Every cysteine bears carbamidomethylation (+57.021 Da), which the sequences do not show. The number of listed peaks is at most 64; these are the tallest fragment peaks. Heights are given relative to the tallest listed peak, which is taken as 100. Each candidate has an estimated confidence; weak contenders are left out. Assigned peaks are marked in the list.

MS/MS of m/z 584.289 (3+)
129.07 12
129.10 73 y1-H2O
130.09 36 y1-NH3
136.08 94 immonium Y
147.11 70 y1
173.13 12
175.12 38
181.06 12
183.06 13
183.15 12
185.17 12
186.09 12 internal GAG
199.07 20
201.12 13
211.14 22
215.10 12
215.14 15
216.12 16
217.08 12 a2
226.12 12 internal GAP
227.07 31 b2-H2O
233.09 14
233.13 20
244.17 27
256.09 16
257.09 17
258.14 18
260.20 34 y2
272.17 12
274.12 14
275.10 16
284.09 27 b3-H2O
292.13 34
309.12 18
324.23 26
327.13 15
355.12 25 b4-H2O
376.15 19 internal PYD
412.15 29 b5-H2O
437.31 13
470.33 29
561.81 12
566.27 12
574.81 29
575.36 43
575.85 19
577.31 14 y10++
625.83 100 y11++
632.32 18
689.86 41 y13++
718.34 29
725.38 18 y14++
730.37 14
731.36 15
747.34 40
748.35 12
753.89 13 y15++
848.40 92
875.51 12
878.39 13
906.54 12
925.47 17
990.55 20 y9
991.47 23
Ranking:
1. EDGAGAPYDKDSTAIIK: 99%
Mods: none
Theoretical neutral mass: 1749.8421 Da
Organism: Mus musculus
Order taken from the database: E1-D2, G5-A6, D9-I15

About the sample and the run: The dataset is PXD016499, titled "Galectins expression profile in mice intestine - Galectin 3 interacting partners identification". Organism(s): Mus musculus. Experimental condition: strain: C57BL/6; material: jejunum enterocytes. Enzyme used for proteolysis: trypsin. Frag. method: HCD.